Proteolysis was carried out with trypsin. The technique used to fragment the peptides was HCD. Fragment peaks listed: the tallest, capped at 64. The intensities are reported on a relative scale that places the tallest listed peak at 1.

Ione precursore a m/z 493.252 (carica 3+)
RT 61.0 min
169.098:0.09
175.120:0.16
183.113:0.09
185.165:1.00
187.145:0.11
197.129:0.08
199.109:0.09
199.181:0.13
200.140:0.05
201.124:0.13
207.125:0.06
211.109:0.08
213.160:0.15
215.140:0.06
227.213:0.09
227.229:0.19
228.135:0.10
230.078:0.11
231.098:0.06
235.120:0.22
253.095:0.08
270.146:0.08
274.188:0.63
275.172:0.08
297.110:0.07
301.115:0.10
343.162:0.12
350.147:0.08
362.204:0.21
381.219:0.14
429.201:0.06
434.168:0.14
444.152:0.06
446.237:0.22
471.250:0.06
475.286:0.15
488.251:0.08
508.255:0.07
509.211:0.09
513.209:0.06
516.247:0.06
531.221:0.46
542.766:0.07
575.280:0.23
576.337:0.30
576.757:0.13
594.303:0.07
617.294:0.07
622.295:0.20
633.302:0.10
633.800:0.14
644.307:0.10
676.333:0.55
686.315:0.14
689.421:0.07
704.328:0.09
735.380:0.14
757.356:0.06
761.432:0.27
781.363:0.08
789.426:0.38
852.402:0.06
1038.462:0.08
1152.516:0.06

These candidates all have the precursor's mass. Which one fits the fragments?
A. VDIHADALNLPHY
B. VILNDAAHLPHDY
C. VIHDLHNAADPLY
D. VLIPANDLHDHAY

The peptide is VILNDAAHLPHDY (B). Matching b and y ions: 0 for A, 11 for B, 2 for C and 4 for D.

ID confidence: 99%
Fragment annotation: a2 = 185.165; y4 = 531.221; b2 = 213.160; y3 = 434.168; y11++ M+1 = 633.800; y10++ = 576.757; internal-LND = 343.162; y11++ = 633.302; internal-NDA = 301.115; y5 = 644.307; internal-PHD = 350.147; y6 = 781.363; y9 = 1038.462; y2 = 297.110; y10 = 1152.516; y7 = 852.402; y4-H2O = 513.209